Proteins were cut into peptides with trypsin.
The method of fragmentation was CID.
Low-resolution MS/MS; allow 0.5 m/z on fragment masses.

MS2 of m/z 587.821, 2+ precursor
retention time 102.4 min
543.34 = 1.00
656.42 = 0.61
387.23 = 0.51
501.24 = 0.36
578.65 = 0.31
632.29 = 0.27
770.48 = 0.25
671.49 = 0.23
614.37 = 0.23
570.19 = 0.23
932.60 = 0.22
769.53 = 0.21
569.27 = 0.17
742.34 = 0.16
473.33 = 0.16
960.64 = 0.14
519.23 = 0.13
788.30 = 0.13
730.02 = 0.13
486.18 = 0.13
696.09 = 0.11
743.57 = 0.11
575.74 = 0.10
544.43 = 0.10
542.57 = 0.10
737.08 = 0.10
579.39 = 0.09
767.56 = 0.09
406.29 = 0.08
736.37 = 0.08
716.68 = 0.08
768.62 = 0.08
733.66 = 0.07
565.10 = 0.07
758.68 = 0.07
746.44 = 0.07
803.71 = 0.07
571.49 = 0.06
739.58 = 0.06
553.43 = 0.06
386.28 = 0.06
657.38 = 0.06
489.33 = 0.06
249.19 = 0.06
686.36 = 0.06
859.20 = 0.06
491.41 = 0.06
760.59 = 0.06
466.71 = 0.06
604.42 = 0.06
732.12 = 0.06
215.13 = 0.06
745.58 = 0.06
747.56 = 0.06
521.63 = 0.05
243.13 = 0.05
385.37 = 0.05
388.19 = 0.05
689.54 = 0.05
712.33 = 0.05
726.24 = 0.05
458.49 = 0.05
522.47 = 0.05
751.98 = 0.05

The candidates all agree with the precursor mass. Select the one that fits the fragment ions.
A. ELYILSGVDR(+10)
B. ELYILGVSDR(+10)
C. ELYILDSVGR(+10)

Option B: ELYILGVSDR(+10). Number of matched b and y ions: 10 for A, 14 for B and 11 for C.

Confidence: 99%
Fragment annotation:
543.34 y5+
656.42 y6+
387.23 y3+
501.24 b4-H2O+
578.65 p-H2O++
632.29 b5+
770.48 b7-H2O+
671.49 b6-H2O+
614.37 b5-H2O+
932.60 y8+
769.53 y7+
519.23 b4+
788.30 b7+
486.18 y4+
544.43 y5+ iso1
406.29 b3+
657.38 y6+ iso1
491.41 a4+
604.42 a5+
215.13 a2+
243.13 b2+
385.37 y7++
689.54 b6+